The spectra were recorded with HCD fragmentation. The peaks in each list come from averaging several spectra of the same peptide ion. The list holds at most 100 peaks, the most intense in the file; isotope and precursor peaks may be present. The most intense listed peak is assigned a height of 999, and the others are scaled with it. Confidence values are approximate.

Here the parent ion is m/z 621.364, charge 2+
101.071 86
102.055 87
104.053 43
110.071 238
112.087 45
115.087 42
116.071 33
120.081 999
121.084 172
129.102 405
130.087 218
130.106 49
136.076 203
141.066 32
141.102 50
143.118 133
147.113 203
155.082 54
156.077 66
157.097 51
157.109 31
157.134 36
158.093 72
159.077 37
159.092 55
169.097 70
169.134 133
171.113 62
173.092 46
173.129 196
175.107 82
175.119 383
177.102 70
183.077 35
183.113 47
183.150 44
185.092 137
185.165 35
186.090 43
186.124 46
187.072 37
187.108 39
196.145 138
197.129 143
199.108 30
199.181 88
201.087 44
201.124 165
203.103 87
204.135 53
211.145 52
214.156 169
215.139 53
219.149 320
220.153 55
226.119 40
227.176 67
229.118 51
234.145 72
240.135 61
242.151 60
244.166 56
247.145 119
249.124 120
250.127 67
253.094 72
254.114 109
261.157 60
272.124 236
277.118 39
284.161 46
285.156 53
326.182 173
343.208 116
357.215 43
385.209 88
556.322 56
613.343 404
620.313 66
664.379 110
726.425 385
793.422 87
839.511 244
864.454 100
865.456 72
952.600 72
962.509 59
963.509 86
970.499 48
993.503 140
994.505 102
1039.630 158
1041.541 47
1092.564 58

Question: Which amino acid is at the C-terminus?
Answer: R (arginine).

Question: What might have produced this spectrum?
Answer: TTSLLLGNVPAR (confident)

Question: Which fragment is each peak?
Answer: 175.119 (y1) | 343.208 (y3) | 556.322 (y5) | 613.343 (y6) | 726.425 (y7) | 839.511 (y8) | 952.600 (y9) | 1039.630 (y10) | 203.103 (b2) | 157.109 (y1-H2O) | 158.093 (y1-NH3) | 326.182 (y3-NH3) | 185.092 (b2-H2O) | 272.124 (b3-H2O) | 385.209 (b4-H2O) | 175.107 (a2) | 285.156 (int. LGN) | 112.087 (Imm-R-NH3)

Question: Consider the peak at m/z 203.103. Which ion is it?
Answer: It is b2 at m/z 203.103: the first 2 residues (TT), charge 1+.

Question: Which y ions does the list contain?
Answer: y1, y3, y5, y6, y7, y8, y9 and y10.

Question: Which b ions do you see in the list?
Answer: b2.

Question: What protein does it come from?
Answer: 5-methyltetrahydropteroyltriglutamate--homocysteine methyltransferase (metE, P25665), residues 72 to 83.